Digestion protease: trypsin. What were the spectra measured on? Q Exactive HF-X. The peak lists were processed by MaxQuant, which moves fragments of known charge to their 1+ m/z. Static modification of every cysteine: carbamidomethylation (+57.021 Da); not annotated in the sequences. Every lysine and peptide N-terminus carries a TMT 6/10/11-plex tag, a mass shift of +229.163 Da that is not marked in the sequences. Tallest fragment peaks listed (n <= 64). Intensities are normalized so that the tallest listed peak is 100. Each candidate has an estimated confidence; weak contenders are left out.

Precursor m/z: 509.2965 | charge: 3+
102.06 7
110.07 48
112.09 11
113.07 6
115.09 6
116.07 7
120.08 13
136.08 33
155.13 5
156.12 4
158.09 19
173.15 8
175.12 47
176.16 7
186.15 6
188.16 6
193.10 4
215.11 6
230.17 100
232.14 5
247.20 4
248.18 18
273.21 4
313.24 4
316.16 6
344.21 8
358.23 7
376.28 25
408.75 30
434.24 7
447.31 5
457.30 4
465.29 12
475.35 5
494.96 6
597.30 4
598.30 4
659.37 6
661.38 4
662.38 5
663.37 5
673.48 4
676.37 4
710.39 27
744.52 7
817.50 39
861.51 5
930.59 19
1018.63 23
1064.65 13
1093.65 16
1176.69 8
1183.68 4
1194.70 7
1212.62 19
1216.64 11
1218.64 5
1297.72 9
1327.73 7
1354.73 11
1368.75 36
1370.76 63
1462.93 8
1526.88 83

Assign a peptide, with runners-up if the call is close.
NKDLYTTGR
Estimated confidence: confident, 99%

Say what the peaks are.
230.17: cleaved tag, 175.12: y1+, 136.08: imm. Y, 408.75: b3++, 710.39: y6+, 158.09: y1-NH3+, 465.29: b4++, 112.09: imm. R-NH3, 344.21: b1+, 434.24: y4+, 316.16: y3-NH3+, 215.11: y2-NH3+, 232.14: y2+, 673.48: a2+, 597.30: y5+

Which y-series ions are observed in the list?
y1, y2, y4, y5 and y6.

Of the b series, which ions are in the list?
b1, b3 and b4.